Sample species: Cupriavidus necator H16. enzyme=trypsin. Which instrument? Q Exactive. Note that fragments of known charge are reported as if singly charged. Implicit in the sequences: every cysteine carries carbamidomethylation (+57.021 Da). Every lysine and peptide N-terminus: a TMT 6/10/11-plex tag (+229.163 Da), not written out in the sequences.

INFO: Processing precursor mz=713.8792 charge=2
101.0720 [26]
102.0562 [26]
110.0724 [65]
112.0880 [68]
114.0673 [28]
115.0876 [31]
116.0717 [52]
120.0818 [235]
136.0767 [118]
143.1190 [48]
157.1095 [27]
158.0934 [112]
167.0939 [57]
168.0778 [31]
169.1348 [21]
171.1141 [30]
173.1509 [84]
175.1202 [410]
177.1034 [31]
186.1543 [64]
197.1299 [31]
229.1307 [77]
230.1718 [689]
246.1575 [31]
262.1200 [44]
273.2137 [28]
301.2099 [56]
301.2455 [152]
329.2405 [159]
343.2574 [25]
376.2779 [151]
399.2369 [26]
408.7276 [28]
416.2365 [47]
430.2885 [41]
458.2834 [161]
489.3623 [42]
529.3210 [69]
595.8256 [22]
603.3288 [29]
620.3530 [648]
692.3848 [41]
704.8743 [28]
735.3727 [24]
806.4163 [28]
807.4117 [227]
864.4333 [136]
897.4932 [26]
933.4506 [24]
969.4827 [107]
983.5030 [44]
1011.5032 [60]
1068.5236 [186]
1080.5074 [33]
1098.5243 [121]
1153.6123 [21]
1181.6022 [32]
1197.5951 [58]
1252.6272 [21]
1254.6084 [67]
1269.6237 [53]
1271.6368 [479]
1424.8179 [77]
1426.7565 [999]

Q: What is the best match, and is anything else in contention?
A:
1. VEYADGFGLAR | 0.99

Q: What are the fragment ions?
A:
  102.0562 E immonium
  112.0880 R-NH3 immonium
  120.0818 F immonium
  136.0767 Y immonium
  143.1190 internal GL-CO
  157.1095 y1-H2O
  158.0934 y1-NH3
  171.1141 internal GL
  175.1202 y1
  229.1307 y2-NH3
  230.1718 whole tag
  246.1575 y2
  262.1200 internal GFG
  301.2455 a1
  329.2405 b1
  399.2369 y4-NH3
  430.2885 a2
  458.2834 b2
  620.3530 y6
  692.3848 b4
  704.8743 precursor-H2O 2+
  806.4163 y8
  807.4117 b5
  864.4333 b6
  969.4827 y9
  983.5030 a7
  1011.5032 b7
  1068.5236 b8
  1080.5074 y10-H2O
  1098.5243 y10
  1153.6123 a9
  1181.6022 b9
  1426.7565 precursor

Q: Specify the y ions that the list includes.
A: y1, y2, y6, y8, y9 and y10.